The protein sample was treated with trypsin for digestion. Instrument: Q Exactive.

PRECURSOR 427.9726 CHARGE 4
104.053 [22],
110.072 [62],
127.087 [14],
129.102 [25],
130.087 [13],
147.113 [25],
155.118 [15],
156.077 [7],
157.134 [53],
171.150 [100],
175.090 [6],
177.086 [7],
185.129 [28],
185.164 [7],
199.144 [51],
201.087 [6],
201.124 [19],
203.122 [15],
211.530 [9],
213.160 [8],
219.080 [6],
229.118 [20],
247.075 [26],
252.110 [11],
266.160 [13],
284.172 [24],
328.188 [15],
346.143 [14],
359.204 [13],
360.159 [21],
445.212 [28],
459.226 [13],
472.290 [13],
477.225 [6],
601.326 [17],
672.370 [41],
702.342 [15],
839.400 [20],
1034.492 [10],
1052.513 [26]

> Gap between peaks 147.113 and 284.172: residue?
The step is 137.059; histidine (H) has residue mass 137.059 and matches it.

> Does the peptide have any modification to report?
None to report.

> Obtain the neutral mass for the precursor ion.
1707.861 Da, obtained as 4 × (m/z − 1.00728).

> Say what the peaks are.
y1 +K	147.113
y2 +H	284.172
y6	702.342
y7 +H	839.400
y8++ +N	477.225
y9 +V	1052.513
b2 +VV	199.144
b4 +MD	445.212
y1-H2O	129.102
y1-NH3	130.087
y2-H2O	266.160
a2	171.150
int(LV-CO)	185.164
int(DL-CO)	201.124
int(LV)	213.160
int(MD-CO)	219.080
int(DL)	229.118
int(MD)	247.075
int(NH)	252.110
int(DLV)	328.188
int(VMD)	346.143
int(MDL)	360.159
int(VMDL)	459.226
imm M	104.053
imm H	110.072

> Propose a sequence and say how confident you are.
VVMDLVVNHTSTEHK
ID confidence: very strong
Competing matches: none

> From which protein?
Trehalose-6-phosphate hydrolase (treA, P39795), residues 98 to 112.

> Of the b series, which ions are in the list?
b2 and b4.